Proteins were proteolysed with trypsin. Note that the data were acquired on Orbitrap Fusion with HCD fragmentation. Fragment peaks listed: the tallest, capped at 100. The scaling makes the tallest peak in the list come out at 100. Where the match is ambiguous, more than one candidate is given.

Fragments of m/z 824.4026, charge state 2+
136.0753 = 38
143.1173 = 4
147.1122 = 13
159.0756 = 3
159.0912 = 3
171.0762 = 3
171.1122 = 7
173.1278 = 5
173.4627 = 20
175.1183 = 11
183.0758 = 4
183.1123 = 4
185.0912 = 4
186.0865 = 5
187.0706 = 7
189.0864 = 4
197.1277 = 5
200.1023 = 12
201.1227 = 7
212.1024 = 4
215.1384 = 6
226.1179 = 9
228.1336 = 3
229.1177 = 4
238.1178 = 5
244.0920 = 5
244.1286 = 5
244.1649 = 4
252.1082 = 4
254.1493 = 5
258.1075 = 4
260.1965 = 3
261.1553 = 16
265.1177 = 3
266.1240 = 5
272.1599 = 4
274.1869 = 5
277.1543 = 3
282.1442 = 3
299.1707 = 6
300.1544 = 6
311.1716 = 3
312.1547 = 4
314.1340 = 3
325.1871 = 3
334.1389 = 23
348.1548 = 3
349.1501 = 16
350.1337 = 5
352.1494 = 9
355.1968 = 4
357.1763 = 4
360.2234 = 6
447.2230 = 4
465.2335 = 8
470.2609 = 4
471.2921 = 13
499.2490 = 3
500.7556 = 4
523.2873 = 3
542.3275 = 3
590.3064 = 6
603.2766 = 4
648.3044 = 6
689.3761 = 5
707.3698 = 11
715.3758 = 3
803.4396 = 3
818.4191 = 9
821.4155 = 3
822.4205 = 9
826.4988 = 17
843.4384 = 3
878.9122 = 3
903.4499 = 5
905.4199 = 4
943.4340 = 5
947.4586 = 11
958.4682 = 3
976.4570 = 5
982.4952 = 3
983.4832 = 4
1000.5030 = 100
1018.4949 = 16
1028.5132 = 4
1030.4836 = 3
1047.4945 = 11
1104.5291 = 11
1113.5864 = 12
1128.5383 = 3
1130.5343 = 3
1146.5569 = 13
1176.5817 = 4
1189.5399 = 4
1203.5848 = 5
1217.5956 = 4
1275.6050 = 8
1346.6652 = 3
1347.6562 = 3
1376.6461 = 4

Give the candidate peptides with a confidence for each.
1. GEYGQLPGTVNEEVR: secure

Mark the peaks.
136.08 is Y immonium, 159.08 is a2, 175.12 is y1, 187.07 is b2, 274.19 is y2, 299.17 is internal-GQL, 349.15 is internal-YGQ, 350.13 is b3, 355.20 is internal-PGTV, 500.76 is y9++, 903.45 is y8, 982.50 is y9-H2O, 983.48 is y9-NH3, 1000.50 is y9, 1113.59 is y10
Probably mixed in: GESTAVGDEGGFAPNLK [z=2] - 147.11 is y1, 260.20 is y2, 471.29 is y4, 542.33 is y5, 803.44 is y8, 1104.53 is y11